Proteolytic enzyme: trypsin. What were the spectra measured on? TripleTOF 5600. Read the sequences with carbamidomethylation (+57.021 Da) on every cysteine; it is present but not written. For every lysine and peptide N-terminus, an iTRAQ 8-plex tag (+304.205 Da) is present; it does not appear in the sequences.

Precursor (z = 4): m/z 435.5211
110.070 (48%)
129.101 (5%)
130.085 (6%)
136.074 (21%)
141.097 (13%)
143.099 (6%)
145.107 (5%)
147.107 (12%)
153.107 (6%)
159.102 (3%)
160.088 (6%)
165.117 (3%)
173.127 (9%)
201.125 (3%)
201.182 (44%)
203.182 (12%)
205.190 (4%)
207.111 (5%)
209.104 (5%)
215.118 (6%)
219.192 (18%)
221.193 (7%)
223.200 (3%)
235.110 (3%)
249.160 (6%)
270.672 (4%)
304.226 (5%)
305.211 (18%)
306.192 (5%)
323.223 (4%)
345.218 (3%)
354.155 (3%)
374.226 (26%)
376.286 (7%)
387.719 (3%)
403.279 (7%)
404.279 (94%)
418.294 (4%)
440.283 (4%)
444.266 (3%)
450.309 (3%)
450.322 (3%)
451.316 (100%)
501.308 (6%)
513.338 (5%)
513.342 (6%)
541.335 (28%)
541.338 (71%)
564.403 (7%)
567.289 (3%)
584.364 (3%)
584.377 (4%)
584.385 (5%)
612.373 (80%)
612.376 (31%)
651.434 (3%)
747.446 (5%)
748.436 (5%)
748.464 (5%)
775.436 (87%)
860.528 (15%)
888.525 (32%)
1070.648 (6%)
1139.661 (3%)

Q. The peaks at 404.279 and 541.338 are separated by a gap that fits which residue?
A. A gap of 137.059 fits histidine (H), residue mass 137.059.

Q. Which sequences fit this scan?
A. VHAYIISSLK [99%]

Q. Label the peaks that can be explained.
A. immonium H at 110.07 | immonium Y at 136.07 | internal-IS-CO at 173.13 | internal-IS at 201.13 | internal-HA at 209.10 | whole tag at 305.21 | a1 at 376.29 | b1 at 404.28 | y1 at 451.32 | b6²⁺ at 501.31 | a2 at 513.34 | b2 at 541.34 | y2 at 564.40 | a3 at 584.39 | b3 at 612.38 | y3 at 651.43 | a4 at 747.45 | b4 at 775.44 | a5 at 860.53 | b5 at 888.53